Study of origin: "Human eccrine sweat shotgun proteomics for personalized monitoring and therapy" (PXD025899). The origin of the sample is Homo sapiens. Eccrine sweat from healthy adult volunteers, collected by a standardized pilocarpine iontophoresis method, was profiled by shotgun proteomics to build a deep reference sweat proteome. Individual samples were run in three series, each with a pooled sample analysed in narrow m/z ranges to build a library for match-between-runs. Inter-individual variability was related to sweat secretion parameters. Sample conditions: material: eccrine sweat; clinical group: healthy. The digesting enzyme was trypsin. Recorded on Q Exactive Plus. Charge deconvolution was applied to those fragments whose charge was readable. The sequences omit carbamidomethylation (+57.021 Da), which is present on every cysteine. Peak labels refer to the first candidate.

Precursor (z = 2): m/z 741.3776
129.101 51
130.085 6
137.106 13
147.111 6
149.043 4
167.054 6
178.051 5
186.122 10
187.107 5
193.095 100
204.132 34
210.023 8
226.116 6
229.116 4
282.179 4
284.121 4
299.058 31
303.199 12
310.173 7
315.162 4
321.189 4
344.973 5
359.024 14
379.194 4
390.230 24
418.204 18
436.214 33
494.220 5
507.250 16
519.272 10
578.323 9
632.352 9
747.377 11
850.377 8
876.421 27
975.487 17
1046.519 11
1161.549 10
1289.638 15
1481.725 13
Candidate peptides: no reliable match
Observed mass: 1480.741 Da